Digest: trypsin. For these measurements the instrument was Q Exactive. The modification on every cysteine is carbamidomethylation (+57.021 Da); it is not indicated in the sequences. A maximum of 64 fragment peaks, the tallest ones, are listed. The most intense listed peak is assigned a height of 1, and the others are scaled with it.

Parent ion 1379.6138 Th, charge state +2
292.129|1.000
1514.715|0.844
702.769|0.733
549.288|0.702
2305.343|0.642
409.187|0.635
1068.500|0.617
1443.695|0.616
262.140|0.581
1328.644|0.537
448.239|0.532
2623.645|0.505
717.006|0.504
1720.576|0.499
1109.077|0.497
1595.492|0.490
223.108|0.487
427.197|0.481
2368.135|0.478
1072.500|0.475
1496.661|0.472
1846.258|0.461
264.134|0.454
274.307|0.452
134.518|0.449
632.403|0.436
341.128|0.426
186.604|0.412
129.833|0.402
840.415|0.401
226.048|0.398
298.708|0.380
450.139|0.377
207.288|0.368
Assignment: FGSYCPTTCGIADFLNNYQTSVDK (0.90)
Modified residues: only the fixed ones; Mass error: +2.9 ppm; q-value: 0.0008; Residues whose order the peaks leave open: F1-S3, Y4-C5, P6-I11, F14-L15, Y18-Q19, S21-V22, D23-K24
Peaks accounted for:
292.129|1.000 <b3>
1514.715|0.844 <y13>
702.769|0.733 <?>
549.288|0.702 <y5>
2305.343|0.642 <?>
409.187|0.635 <?>
1068.500|0.617 <y9>
1443.695|0.616 <y12>
262.140|0.581 <y2>
1328.644|0.537 <y11>
448.239|0.532 <y4>
2623.645|0.505 <?>
717.006|0.504 <?>
1720.576|0.499 <?>
1109.077|0.497 <?>
1595.492|0.490 <?>
223.108|0.487 <?>
427.197|0.481 <?>
2368.135|0.478 <?>
1072.500|0.475 <y19^2>
1496.661|0.472 <?>
1846.258|0.461 <?>
264.134|0.454 <a3>
274.307|0.452 <?>
134.518|0.449 <?>
632.403|0.436 <?>
341.128|0.426 <?>
186.604|0.412 <?>
129.833|0.402 <?>
840.415|0.401 <y7>
226.048|0.398 <?>
298.708|0.380 <?>
450.139|0.377 <?>
207.288|0.368 <?>